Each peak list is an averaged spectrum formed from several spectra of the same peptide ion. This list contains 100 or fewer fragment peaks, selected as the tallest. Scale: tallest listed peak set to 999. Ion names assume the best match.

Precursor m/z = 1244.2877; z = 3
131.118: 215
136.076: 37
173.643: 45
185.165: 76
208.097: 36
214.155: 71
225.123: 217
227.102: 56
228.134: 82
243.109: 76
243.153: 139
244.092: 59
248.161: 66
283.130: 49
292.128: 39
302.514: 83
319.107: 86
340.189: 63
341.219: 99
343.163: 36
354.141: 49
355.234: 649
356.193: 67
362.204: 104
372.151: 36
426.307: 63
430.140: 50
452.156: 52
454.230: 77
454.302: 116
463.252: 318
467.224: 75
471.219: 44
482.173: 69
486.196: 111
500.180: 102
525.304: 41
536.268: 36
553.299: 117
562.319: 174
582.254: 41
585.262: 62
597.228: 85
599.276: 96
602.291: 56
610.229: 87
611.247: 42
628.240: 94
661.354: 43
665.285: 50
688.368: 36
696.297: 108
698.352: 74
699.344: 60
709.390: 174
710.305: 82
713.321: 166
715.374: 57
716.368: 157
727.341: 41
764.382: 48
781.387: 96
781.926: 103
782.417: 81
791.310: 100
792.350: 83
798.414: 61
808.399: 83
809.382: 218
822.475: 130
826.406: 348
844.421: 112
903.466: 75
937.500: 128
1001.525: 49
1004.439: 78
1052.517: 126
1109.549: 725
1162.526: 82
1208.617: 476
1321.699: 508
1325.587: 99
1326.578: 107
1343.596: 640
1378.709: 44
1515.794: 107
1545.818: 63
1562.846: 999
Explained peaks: 136.08 is imm Y | 248.16 is y2 | 341.22 is int QLV | 355.23 is int IQL | 362.20 is y3 | 454.30 is int IQLV | 463.25 is y4 | 562.32 is y5 | 661.35 is y12^2 | 709.39 is y6 | 781.93 is y14^2 | 782.42 is y14^2 M+1 | 822.48 is y7 | 937.50 is y8 | 1052.52 is y9 | 1109.55 is y10 | 1208.62 is y11 | 1321.70 is y12 | 1545.82 is y14-NH3 | 1562.85 is y14
Proposed peptide: LDESDWDGFAYQTKVLGDKIQLVGDDLFVTNTK (confidence 0.90)
Mods: none | Molecular formula: C168H256N40O56 | Matched intensity: 45%

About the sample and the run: Source organism: Escherichia coli. These are HCD spectra.